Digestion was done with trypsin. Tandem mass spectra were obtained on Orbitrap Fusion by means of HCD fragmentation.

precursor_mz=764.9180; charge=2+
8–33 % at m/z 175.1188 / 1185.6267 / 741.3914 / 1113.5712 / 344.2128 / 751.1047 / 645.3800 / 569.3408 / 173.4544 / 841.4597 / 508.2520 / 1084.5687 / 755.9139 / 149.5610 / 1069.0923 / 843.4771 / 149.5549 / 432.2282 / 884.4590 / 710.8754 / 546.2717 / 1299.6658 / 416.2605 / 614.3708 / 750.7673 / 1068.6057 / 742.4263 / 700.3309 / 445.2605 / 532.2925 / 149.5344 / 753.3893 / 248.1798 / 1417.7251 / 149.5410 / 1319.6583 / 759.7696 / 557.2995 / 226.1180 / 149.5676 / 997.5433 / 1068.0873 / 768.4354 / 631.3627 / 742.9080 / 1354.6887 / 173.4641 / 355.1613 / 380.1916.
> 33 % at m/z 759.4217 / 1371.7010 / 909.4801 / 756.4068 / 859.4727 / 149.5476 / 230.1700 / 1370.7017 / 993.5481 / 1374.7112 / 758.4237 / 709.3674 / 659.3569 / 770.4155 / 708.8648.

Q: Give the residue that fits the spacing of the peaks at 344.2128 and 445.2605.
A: A gap of 101.0477 fits threonine (T), residue mass 101.0477.

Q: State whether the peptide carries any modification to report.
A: Yes, modified as follows: a TMT 6/10/11-plex tag on the N-terminus.

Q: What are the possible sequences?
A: (tmt)-NTSLNPQELQR (confidence 99%)

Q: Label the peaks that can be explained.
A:
175.1188,y1
230.1700,whole tag
344.2128,b1
355.1613,int(PQE)
416.2605,y3
445.2605,b2
532.2925,b3
645.3800,b4
753.3893,y6-NH3
755.9139,parent-H2O(2+)
756.4068,parent-NH3(2+)
759.4217,b5
770.4155,y6
884.4590,y7
997.5433,y8
1084.5687,y9
1113.5712,b8
1185.6267,y10

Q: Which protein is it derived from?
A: RanBP-type and C3HC4-type zinc finger-containing protein 1 (RBCK1, Q9BYM8), residues 135 to 145.